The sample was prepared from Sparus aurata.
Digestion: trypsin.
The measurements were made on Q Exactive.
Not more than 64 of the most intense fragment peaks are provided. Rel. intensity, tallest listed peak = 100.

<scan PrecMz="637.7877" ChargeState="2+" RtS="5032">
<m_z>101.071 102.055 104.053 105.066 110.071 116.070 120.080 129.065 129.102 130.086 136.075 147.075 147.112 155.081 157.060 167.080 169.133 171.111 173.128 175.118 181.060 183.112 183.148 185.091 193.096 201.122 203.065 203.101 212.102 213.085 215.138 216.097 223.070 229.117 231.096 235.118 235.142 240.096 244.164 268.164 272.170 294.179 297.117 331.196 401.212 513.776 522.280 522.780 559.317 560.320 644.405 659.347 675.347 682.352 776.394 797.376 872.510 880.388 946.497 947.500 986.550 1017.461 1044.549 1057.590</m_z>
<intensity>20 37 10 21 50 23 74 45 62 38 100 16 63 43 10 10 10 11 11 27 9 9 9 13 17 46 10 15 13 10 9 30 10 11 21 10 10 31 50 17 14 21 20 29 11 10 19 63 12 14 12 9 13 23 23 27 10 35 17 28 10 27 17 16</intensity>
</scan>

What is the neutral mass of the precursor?
1273.561 Da, calculated as (m/z − 1.00728) × 2.

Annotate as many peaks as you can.
Imm-Q (101.071) | a1 (102.055) | Imm-F (120.080) | y1-H2O (129.102) | y1-NH3 (130.086) | Imm-Y (136.075) | y1 (147.112) | b2-H2O (240.096) | y2 (244.164) | b3-H2O (297.117) | y3 (331.196) | y6 (682.352) | y7 (797.376) | y9 (1017.461)

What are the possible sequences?
EQGYDGFFSPK
ID confidence: secure

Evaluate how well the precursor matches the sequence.
Expected m/z 637.7880; deviation -0.5 ppm.

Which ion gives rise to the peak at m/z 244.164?
The peak at m/z 244.164 comes from y2, that is, the last 2 residues (PK), charge 1+.

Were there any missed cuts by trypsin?
Count: 0.